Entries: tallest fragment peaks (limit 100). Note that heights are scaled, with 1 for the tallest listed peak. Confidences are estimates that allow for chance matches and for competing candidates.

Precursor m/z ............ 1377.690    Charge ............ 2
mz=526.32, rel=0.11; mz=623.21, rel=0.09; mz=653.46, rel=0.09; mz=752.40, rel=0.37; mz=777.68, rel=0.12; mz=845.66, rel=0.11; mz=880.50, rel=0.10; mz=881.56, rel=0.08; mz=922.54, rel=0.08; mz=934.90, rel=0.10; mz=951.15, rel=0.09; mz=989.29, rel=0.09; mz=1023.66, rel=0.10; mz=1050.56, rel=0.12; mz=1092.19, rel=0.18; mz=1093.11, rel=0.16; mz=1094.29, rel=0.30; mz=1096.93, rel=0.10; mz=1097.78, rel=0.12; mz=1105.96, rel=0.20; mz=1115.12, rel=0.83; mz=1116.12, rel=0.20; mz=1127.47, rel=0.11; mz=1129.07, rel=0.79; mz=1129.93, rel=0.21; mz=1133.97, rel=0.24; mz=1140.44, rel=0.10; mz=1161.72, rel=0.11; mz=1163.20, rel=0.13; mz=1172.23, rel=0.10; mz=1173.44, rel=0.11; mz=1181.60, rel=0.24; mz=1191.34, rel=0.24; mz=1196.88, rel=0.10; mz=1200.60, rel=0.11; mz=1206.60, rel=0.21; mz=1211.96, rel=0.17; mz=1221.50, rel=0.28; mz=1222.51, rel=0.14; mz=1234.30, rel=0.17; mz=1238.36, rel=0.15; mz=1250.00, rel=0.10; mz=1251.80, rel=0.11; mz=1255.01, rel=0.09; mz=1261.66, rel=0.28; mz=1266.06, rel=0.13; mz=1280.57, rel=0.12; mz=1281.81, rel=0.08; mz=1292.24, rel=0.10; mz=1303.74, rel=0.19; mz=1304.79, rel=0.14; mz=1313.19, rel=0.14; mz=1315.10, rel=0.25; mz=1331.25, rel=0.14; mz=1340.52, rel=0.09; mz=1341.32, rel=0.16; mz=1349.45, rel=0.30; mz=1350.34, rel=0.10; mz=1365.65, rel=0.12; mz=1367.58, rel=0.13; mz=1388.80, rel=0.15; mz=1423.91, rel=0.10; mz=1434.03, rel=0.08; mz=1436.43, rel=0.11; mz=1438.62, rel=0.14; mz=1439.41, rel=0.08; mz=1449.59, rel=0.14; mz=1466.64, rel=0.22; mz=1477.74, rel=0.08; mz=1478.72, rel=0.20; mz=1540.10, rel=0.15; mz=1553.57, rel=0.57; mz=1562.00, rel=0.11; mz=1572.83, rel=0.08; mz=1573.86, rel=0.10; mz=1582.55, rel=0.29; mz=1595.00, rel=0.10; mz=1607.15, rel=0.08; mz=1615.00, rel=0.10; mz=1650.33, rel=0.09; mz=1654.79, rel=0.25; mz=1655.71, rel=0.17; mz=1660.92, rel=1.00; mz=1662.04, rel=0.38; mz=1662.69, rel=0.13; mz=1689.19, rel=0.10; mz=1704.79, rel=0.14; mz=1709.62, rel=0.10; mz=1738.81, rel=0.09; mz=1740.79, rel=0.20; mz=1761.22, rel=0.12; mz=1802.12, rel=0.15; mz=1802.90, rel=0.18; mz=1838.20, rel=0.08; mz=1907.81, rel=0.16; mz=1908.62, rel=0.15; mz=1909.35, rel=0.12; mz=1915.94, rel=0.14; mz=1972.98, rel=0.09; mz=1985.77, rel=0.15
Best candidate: GLELIPSENFTSVSVMQAVGSVM(+15.99)TNK
Estimated confidence: 99%
Formula: C118H196N30O41S2
Theoretical neutral mass: 2753.3616 Da
Backbone bonds with an ion: 13 of 25
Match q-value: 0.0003
Assignments: 752.40 y7; 922.54 y9; 1050.56 y10; 1181.60 y11; 1280.57 y12; 1367.58 y13; 1466.64 y14; 1553.57 y15; 1654.79 y16; 1915.94 y18; 1115.12 y21^2; 1349.45 y25^2; 526.32 b5; 623.21 b6; 1573.86 b15; 1704.79 b16; 1655.71 y16 M+1

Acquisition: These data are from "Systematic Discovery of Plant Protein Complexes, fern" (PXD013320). The sample analysed here came from Ceratopteris richardii. Sample details: run type: fraction series; material: frond extract; extract: native extract, size exclusion chromatography. Proteolytic enzyme: trypsin. MS instrument: Orbitrap Fusion. Fragment tolerance: 0.5 m/z.